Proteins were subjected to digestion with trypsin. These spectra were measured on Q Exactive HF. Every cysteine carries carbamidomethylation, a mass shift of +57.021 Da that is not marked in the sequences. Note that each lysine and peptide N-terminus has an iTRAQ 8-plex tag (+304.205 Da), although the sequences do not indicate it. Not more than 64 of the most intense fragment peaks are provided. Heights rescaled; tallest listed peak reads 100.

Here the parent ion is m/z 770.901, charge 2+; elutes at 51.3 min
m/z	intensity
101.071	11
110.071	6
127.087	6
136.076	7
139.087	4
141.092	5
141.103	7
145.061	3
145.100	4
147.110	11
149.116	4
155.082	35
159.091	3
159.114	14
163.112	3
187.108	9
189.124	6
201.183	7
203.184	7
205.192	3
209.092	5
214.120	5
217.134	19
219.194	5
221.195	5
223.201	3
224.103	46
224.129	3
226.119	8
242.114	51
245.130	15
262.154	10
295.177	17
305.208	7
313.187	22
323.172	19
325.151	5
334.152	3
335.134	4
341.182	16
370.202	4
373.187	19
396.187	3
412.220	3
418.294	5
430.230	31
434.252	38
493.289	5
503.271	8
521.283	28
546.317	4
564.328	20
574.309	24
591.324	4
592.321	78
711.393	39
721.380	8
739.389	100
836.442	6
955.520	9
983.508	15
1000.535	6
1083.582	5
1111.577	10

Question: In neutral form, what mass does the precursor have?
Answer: Computed: 1539.787 Da. Method: (m/z − 1.00728) × 2.

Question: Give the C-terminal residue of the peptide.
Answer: Alanine (A)

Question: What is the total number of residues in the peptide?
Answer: A total of 12 residues.

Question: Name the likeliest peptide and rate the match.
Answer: ESAFPFQPGSVA
Conf.: confident

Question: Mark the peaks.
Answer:
| m/z | ion |
|---|---|
| 101.071 | imm Q |
| 127.087 | int PG-CO |
| 145.061 | int GS |
| 155.082 | int PG |
| 187.108 | int SV |
| 189.124 | y(2) |
| 217.134 | int FP-CO |
| 224.103 | int PGS-H2O |
| 226.119 | int QP |
| 242.114 | int PGS |
| 245.130 | int FP |
| 305.208 | intact tag |
| 341.182 | int PGSV |
| 373.187 | int PFQ |
| 412.220 | y(5)-H2O |
| 430.230 | y(5) |
| 434.252 | b(1) |
| 493.289 | a(2) |
| 503.271 | b(2)-H2O |
| 521.283 | b(2) |
| 564.328 | a(3) |
| 574.309 | b(3)-H2O |
| 592.321 | b(3) |
| 711.393 | a(4) |
| 721.380 | b(4)-H2O |
| 739.389 | b(4) |
| 836.442 | b(5) |
| 955.520 | a(6) |
| 983.508 | b(6) |
| 1111.577 | b(7) |

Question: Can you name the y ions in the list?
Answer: y2 and y5.